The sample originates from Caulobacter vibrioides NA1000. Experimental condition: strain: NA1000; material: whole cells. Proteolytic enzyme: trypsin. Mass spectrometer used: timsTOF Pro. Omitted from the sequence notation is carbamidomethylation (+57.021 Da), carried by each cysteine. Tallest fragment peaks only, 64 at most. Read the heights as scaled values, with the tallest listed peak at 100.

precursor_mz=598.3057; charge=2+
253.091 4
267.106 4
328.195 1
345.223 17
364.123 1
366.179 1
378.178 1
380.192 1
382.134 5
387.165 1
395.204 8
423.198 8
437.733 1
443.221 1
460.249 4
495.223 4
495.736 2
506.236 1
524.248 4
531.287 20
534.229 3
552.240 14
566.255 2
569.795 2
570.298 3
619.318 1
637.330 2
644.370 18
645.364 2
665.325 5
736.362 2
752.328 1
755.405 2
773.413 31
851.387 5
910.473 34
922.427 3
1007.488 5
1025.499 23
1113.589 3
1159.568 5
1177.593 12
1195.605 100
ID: GLDHEIADAVR (prob. 0.99)
Mods: none
Calculated mass: 1194.5993 Da
Precursor error: -2.0 ppm
Matched intensity: 90%
Bonds covered: 9 of 10
Specificity: one end was not made by the enzyme
Stretches of unproven order: V10-R11
Explained peaks:
* 253.09 = internal DH
* 267.11 = internal HE
* 328.20 = y3-NH3
* 345.22 = y3
* 364.12 = internal DHE-H2O
* 366.18 = internal LDH
* 380.19 = internal HEI
* 382.13 = internal DHE
* 395.20 = a4
* 423.20 = b4
* 443.22 = y4-NH3
* 460.25 = y4
* 524.25 = a5
* 531.29 = y5
* 534.23 = b5-H2O
* 552.24 = b5
* 569.80 = y10^2+
* 570.30 = y10^2+ iso1
* 637.33 = a6
* 644.37 = y6
* 665.33 = b6
* 736.36 = b7
* 755.41 = y7-H2O
* 773.41 = y7
* 851.39 = b8
* 910.47 = y8
* 922.43 = b9
* 1007.49 = y9-H2O
* 1025.50 = y9
* 1195.61 = precursor